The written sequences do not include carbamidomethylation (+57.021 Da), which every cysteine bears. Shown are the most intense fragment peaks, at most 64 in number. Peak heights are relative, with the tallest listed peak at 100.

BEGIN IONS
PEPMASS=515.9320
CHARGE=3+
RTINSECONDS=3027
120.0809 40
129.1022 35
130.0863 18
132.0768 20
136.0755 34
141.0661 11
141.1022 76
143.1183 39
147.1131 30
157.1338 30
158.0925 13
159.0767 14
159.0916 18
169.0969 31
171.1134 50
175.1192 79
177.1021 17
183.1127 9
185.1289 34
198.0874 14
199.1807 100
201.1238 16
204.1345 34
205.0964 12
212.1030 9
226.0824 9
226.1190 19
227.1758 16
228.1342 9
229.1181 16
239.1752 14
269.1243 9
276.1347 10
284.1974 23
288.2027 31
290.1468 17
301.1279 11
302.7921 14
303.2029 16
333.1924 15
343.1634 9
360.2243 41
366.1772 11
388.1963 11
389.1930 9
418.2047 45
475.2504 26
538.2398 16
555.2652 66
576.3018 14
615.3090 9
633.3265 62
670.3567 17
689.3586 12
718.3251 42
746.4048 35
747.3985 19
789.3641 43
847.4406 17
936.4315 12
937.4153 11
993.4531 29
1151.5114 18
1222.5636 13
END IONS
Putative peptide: LIPAGTGFAYHQDR [0.99]
PTMs: none
Elemental formula: C70H104N20O20
Monoisotopic mass: 1544.7736 Da
Share of listed intensity explained: 37%
Cleavages seen: 10 of 13
Protein match: DNA-directed RNA polymerase subunit beta' (rpoC, B4EYU8)
Residues: 1356-1369
Species: Proteus mirabilis
Precursor neutral mass: 1544.774 Da
Order not fixed by the main ion series: A4-T6
Peak labels: {"120.0809": "F immonium", "136.0755": "Y immonium", "158.0925": "y1-17", "175.1192": "y1", "199.1807": "a2", "226.1190": "internal PAG", "227.1758": "b2", "276.1347": "internal GFA", "290.1468": "y2", "418.2047": "y3", "538.2398": "y4-17", "555.2652": "y4", "718.3251": "y5", "789.3641": "y6", "936.4315": "y7", "993.4531": "y8", "1222.5636": "y11"}

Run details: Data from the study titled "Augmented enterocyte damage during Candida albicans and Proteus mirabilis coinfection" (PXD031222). Species in the dataset: Candida albicans and Proteus mirabilis HI4320. Sample details: strain: HI4320; medium: KBM cell culture medium; treatment: none (unconditioned medium); time: 5 h. The enzyme used for digestion was trypsin. Instrument | Q Exactive HF.